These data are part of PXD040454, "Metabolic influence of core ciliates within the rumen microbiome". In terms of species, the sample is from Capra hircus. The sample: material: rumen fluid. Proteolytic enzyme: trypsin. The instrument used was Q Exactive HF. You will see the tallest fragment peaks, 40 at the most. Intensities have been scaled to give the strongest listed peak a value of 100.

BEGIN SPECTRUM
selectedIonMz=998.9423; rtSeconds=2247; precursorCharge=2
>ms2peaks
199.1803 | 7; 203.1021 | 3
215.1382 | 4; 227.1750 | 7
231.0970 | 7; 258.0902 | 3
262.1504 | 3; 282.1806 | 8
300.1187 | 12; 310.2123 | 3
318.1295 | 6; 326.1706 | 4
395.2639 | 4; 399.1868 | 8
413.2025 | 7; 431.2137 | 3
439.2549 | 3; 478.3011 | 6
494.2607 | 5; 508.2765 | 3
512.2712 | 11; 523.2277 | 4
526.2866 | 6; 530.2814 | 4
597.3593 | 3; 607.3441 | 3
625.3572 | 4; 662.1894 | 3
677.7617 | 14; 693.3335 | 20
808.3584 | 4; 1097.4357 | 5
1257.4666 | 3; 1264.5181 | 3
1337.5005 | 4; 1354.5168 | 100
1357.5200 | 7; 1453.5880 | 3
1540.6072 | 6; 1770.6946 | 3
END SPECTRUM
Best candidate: ILTESVPC(cam)C(cam)EDGLTC(cam)SR
Match confidence: secure
Mods: carbamidomethylation on C8, carbamidomethylation on C9 and carbamidomethylation on C15
Formula: C79H133N23O31S3
Intensity explained: 78%
Bonds covered: 10 of 16
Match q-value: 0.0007
Organism: Capra hircus
Marked peaks: 262.1504: y_2, 523.2277: y_4, 693.3335: y_6, 808.3584: y_7, 1097.4357: y_9, 1257.4666: y_10, 1354.5168: y_11, 677.7617: y_11++, 1453.5880: y_12, 1540.6072: y_13, 1770.6946: y_15, 227.1750: b_2, 1337.5005: y_11-NH3, 310.2123: b_3-H2O, 439.2549: b_4-H2O, 526.2866: b_5-H2O, 625.3572: b_6-H2O, 199.1803: a_2, 203.1021: int TE-CO, 215.1382: int LT, 231.0970: int TE, 258.0902: int PC(cam), 300.1187: int TES-H2O, 318.1295: int TES, 413.2025: int ESVP, 431.2137: int LTES, 662.1894: int PC(cam)C(cam)ED